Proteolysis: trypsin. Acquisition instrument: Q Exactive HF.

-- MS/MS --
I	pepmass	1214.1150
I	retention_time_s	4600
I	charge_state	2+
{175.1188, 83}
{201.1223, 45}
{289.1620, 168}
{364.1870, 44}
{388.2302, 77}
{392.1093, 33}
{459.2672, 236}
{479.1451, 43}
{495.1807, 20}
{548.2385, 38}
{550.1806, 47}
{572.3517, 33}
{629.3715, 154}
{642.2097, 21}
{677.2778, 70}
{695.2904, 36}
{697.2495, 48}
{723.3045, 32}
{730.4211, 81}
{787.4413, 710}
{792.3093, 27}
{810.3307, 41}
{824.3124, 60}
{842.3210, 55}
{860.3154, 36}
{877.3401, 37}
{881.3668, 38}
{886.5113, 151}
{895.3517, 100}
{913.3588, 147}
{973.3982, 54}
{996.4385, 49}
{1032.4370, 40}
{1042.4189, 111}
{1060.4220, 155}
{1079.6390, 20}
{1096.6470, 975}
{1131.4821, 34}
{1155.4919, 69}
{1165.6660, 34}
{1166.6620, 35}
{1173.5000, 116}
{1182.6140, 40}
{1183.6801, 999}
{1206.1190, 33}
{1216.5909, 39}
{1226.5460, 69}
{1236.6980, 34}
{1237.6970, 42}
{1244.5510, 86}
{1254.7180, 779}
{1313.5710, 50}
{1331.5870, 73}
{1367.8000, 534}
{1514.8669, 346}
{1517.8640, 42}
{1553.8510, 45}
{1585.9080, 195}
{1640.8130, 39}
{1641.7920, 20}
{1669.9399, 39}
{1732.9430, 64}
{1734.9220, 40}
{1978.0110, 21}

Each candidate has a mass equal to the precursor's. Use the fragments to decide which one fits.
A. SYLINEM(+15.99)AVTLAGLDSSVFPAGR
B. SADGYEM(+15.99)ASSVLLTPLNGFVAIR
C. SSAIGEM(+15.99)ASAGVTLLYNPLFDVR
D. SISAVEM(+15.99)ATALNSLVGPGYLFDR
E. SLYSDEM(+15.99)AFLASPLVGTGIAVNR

E, that is, SLYSDEM(+15.99)AFLASPLVGTGIAVNR.

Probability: 0.99
Peak identities: {"y1": 175.1188, "b2": 201.1223, "y2": 289.1620, "b3": 364.1870, "y3": 388.2302, "internal-DEM(+15.99)": 392.1093, "y4": 459.2672, "internal-SDEM(+15.99)": 479.1451, "b5-H2O": 548.2385, "y5": 572.3517, "y6": 629.3715, "b6-H2O": 677.2778, "b6": 695.2904, "y7": 730.4211, "y8": 787.4413, "b7-H2O": 824.3124, "b7": 842.3210, "y9": 886.5113, "b8-H2O": 895.3517, "b8": 913.3588, "a9": 1032.4370, "b9-H2O": 1042.4189, "b9": 1060.4220, "y11": 1096.6470, "y12-H2O": 1165.6660, "y12-NH3": 1166.6620, "y12": 1183.6801, "b11-H2O": 1226.5460, "y13-H2O": 1236.6980, "y13-NH3": 1237.6970, "b11": 1244.5510, "y13": 1254.7180, "b12-H2O": 1313.5710, "b12": 1331.5870, "y14": 1367.8000, "y15": 1514.8669, "y16": 1585.9080, "y17": 1732.9430}